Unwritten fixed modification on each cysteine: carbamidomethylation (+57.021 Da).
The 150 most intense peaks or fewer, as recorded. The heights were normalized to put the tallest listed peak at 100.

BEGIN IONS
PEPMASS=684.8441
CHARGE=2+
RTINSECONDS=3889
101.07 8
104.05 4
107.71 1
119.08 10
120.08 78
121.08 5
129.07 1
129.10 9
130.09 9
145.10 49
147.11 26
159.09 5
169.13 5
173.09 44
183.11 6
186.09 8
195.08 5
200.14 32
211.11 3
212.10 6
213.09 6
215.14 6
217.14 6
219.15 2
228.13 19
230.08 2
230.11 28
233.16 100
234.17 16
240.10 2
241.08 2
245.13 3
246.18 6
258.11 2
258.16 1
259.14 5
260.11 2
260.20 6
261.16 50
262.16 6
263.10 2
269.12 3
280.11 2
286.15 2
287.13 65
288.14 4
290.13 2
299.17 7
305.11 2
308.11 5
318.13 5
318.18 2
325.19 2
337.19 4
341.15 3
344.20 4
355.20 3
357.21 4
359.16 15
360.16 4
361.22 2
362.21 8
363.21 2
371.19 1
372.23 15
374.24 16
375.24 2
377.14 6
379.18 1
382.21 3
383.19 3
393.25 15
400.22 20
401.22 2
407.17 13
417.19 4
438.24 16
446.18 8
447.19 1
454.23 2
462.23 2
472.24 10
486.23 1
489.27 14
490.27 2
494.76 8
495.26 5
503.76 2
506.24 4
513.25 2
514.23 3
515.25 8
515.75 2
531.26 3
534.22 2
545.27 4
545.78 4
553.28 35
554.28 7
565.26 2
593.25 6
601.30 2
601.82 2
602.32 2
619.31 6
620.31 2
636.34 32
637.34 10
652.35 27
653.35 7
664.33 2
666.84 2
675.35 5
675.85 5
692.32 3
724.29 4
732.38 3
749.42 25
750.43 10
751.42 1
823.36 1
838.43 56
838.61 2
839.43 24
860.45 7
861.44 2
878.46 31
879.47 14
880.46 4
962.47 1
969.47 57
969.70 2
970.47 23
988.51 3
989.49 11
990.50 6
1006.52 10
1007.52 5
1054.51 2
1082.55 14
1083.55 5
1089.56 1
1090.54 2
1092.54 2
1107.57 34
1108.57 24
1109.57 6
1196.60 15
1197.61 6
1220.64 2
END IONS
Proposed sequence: TANLMWVCFVK
Assignment confidence: 99%
Mods: only the fixed ones
Precursor mass error: +0.5 ppm
Neutral mass: 1367.674 Da
Ion assignments:
* 120.08 = F immonium
* 287.13 = b3
* 969.47 = y7
* 838.43 = y6
* 145.10 = a2
* 173.09 = b2
* 553.28 = y4
* 200.14 = internal NL-CO
* 652.35 = y5
* 147.11 = y1
* 839.43 = y6 isotope
* 970.47 = y7 isotope
* 400.22 = b4
* 228.13 = internal NL
* 393.25 = y3
* 372.23 = a4
* 1196.60 = y9
* 1082.55 = y8
* 407.17 = internal VCF
* 129.10 = y1-H2O
* 130.09 = y1-NH3
* 446.18 = internal WVC
* 186.09 = internal AN
* 653.35 = y5 isotope
* 554.28 = y4 isotope
* 299.17 = internal ANL
* 1197.61 = y9 isotope
* 246.18 = y2
* 217.14 = internal LM-CO
* 308.11 = internal CF
* 121.08 = F immonium isotope
* 318.13 = internal MW
* 259.14 = a3
* 159.09 = W immonium
* 104.05 = M immonium
* 288.14 = b3 isotope
* 417.19 = internal MWV
* 531.26 = b5
* 382.21 = b4-H2O
* 383.19 = b4-NH3
* 514.23 = b5-NH3
* 245.13 = internal LM
* 269.12 = b3-H2O
* 290.13 = internal MW-CO
* 286.15 = internal WV
* 260.11 = internal VC
* 280.11 = internal CF-CO
* 513.25 = b5-H2O
* 401.22 = b4 isotope
* 258.16 = internal WV-CO
* 447.19 = internal WVC isotope
Probably co-isolated: FLTQEIFDNLK (2+), giving y2 260.20, b2 261.16, b3 362.21, y3 374.24, y4 489.27, b4 490.27, b5 619.31, y5 636.34, y6 749.42, y7 878.46, b7 879.47, y8 1006.52, y9 1107.57

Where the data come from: The sample under study is from Psylliodes chrysocephalus. The sample: material: whole body, adult females (pool of 4). Digested with trypsin. Mass spectrometer Q Exactive, fragmentation HCD.